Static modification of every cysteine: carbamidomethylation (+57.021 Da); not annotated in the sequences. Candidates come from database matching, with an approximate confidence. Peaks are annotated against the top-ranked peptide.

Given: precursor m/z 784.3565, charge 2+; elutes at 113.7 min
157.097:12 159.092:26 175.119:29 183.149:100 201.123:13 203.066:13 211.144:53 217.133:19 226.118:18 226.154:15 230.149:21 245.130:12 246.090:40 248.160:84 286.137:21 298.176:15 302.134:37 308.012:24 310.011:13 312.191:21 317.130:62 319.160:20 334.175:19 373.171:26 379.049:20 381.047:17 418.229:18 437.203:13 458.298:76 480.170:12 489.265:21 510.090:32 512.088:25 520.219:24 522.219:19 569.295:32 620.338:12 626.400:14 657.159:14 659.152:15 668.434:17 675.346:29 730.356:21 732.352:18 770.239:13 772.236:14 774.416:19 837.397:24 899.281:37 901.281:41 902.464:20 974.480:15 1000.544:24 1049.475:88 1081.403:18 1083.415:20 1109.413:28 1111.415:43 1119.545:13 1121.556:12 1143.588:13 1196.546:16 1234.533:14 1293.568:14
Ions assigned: 334.18 y3, 902.46 y8, 203.07 b2, 480.17 b4, 1234.53 b10, 437.20 b7-H2O++, 159.09 immonium W
Call: DSNYWPKVEDPFA (prob. 0.90)
Elemental formula: C73H98N16O23
Monoisotopic mass: 1566.6991 Da
Backbone bonds with an ion: 4 of 12
Protein's organism: Ruegeria pomeroyi
Measured neutral mass: 1566.698 Da
Residues the ladder does not order: D1-S2, N3-Y4, P6-D10, P11-A13

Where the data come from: Species listed for the study: Alteromonas macleodii and Ruegeria pomeroyi DSS-3. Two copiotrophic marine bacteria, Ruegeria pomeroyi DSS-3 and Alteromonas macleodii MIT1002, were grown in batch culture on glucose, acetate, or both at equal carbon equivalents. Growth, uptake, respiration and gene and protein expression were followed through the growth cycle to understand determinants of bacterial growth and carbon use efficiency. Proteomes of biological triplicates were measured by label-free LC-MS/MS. Proteins were digested with trypsin. MS/MS acquired on Orbitrap Fusion.